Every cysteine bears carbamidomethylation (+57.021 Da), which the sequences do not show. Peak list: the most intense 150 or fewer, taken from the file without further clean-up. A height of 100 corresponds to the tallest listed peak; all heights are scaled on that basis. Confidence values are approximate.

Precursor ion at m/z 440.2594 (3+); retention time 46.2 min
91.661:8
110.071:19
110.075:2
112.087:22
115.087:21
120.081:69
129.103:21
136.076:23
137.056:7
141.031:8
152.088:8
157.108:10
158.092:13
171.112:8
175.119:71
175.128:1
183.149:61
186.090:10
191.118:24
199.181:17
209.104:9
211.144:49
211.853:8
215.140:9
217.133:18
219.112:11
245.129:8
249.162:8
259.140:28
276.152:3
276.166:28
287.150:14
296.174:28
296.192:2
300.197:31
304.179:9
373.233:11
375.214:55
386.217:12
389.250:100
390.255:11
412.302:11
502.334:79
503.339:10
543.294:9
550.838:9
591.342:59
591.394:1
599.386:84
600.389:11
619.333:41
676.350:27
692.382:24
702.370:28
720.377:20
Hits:
1. AFRPFTPLITR	99%
Mods: none
Molecular formula: C63H99N17O14
Monoisotopic mass: 1317.7557 Da
Error: +0.5 ppm
Intensity explained: 76%
Measured neutral mass: 1317.756 Da
What each peak is: imm. R-NH3 = 112.087 | imm. F = 120.081 | y1-H2O+ = 157.108 | y1-NH3+ = 158.092 | y1+ = 175.119 | int. PL-CO = 183.149 | a2+ = 191.118 | int. PL = 211.144 | int. IT = 215.140 | int. PF-CO = 217.133 | b2+ = 219.112 | int. PF = 245.129 | y2-NH3+ = 259.140 | y2+ = 276.166 | y5++ = 300.197 | b3+ = 375.214 | y3+ = 389.250 | y3+ isotope = 390.255 | y4+ = 502.334 | y4+ isotope = 503.339 | y9++ = 550.838 | a5+ = 591.342 | y5+ = 599.386 | y5+ isotope = 600.389 | b5+ = 619.333 | a6+ = 692.382 | b6-H2O+ = 702.370 | b6+ = 720.377

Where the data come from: Organism(s): Rattus rattus. Conditions of this sample: material: limb bone; extract: acid-insoluble guanidine hydrochloride extract. Protease for the digest: trypsin. The measurements were made on Q Exactive HF.